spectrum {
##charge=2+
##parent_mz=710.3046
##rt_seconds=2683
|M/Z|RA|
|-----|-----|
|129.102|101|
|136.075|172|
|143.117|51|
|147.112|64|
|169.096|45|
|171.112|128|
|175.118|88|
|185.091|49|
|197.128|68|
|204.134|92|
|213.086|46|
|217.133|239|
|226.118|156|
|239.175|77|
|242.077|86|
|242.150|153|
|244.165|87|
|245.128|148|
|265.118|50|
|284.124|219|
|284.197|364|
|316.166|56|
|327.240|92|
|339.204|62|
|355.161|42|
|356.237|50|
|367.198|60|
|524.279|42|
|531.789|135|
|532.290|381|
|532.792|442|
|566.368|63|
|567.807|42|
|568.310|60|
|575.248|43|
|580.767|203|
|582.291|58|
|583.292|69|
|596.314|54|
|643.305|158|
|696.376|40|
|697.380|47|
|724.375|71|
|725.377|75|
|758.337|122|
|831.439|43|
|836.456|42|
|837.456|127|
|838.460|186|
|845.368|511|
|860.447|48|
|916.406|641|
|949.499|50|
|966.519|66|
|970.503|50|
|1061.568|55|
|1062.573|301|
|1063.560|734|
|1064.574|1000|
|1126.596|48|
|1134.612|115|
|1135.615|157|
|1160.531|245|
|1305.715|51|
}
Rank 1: GSDPFASDC[Propionamide]FFR
Confidence: 70%
Could also be: something unlisted (30%)
Measured neutral mass: 1418.595 Da
Interpreted peaks: [(916.406, "y7"), (845.368, "y6"), (1160.531, "y9"), (580.767, "y9++"), (643.305, "y4"), (758.337, "y5"), (175.118, "y1"), (242.077, "b3-H2O"), (316.166, "int PFA"), (575.248, "b6")]

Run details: organism=Homo sapiens. HEK-293T cells transfected with Flag-CDK4 or Flag empty vector for 48 h, NP-40 lysis, Flag M2-agarose immunoprecipitation, SDS-PAGE, in-gel digestion; Orbitrap Fusion Lumos LC-MS/MS. Sample conditions: strain: HEK-293T; material: cells; genotype: Flag empty vector; treatment: anti-Flag immunoprecipitation; time: 48 h after transfection; extract: Flag M2-agarose pull-down, SDS-PAGE. Digestion was done with trypsin. Peptides were fragmented with HCD and the spectra were recorded on Orbitrap Fusion Lumos.